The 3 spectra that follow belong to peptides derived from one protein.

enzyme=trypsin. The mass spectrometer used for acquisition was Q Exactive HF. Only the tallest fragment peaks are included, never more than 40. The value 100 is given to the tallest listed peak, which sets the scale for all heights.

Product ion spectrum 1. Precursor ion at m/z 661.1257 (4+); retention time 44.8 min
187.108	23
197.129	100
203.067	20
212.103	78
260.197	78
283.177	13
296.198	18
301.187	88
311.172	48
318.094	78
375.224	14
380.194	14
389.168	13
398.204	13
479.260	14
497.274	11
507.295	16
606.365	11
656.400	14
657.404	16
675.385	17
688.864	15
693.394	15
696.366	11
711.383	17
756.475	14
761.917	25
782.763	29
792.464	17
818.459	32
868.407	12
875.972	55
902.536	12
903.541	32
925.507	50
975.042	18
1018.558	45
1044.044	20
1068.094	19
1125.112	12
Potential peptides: {"VPVPNVSVVDLTVRLGKGASYDDIK": "confident, 98%"}
Annotation:
260.197,y2
375.224,y3
868.407,y8
761.917,y14++
818.459,y15++
875.972,y16++
925.507,y17++
975.042,y18++
1018.558,y19++
1068.094,y20++
1125.112,y21++
782.763,y22+++
197.129,b2
296.198,b3
507.295,b5
606.365,b6
693.394,b7
792.464,b8
675.385,b7-H2O
187.108,VS internal
212.103,PN internal
311.172,VPN internal
398.204,PNVS internal
497.274,PNVSV internal

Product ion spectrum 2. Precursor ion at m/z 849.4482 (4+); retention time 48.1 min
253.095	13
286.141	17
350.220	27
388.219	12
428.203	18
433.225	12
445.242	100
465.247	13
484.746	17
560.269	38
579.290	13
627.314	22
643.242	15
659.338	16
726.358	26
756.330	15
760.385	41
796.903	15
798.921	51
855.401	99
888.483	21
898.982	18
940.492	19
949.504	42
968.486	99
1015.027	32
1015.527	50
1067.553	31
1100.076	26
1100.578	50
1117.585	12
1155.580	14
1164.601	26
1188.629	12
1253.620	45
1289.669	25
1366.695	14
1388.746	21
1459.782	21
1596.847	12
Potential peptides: {"VIHDNFEIVEGLMTTVHAVTATQKTVDGPSGK": "confident, 99%"}
Annotation:
388.219,y4
445.242,y5
560.269,y6
659.338,y7
760.385,y8
888.483,y9
1117.585,y11
1188.629,y12
1289.669,y13
1388.746,y14
1459.782,y15
1596.847,y16
798.921,y16++
898.982,y18++
949.504,y19++
1015.027,y20++
1100.076,y22++
1164.601,y23++
350.220,b3
465.247,b4
579.290,b5
726.358,b6
855.401,b7
428.203,b7++
968.486,b8
484.746,b8++
1067.553,b9
1253.620,b11
627.314,b11++
1366.695,b12
940.492,y19-H2O++
253.095,HD internal
286.141,VEG internal
1015.527,y20++ iso1
1100.578,y22++ iso1

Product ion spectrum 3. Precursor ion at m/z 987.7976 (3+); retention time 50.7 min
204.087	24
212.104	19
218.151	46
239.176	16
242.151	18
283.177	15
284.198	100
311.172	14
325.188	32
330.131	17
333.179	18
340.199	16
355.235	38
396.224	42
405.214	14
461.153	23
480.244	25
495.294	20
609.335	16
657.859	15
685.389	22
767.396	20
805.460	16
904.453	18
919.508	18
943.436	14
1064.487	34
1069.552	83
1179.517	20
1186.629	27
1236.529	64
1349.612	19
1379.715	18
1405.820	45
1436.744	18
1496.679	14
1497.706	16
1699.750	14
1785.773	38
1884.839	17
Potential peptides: {"GILAYTEDDVVSSDFIGDC[Carbamidomethyl]HSSIFDAK": "confident, 99%"}
Annotation:
218.151,y2
333.179,y3
480.244,y4
767.396,y7
904.453,y8
1064.487,y9
1179.517,y10
1236.529,y11
1349.612,y12
1496.679,y13
1785.773,y16
1884.839,y17
284.198,b3
355.235,b4
330.131,DDV internal
461.153,TEDD internal

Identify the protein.
Glyceraldehyde-3-phosphate dehydrogenase (H8YU84, Locusta migratoria).

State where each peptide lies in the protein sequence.
VIHDNFEIVEGLMTTVHAVTATQKTVDGPSGK (160-191), VPVPNVSVVDLTVRLGKGASYDDIK (232-256), GILAYTEDDVVSSDFIGDCHSSIFDAK (269-295).

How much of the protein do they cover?
25%, that is 84 of 332 residues.